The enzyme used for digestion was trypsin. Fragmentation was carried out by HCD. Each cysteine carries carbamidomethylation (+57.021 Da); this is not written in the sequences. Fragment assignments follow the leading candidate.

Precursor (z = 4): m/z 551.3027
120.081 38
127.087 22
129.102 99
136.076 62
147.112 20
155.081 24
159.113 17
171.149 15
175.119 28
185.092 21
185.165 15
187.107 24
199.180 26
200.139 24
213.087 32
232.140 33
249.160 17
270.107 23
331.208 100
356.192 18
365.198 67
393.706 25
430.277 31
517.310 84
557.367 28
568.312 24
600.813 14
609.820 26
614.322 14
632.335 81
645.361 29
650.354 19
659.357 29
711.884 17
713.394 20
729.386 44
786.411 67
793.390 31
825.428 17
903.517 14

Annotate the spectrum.
175.12,y1 +R
232.14,y2 +G
331.21,y3 +V
430.28,y4 +V
517.31,y5 +S
632.34,y6 +D
729.39,y7 +P
365.20,y7^2
786.41,y8 +G
393.71,y8^2
200.14,b2 +AK
609.82,b11^2
659.36,b12^2 +V
614.32,y6-H2O
356.19,y7-H2O^2
600.81,b11-H2O^2
650.35,b12-H2O^2
127.09,internal GP-CO
155.08,internal GP
159.11,internal VS-CO
185.09,internal PD-CO
187.11,internal VS
213.09,internal PD
270.11,internal GPD

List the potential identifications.
- AKIDM[+15.9949]TDKLVSVVGPDSVVGR, probability 99%

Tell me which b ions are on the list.
b2, b11 and b12.

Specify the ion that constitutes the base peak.
m/z 331.208 corresponds to y3, i.e. the last 3 residues (VGR), charge 1+.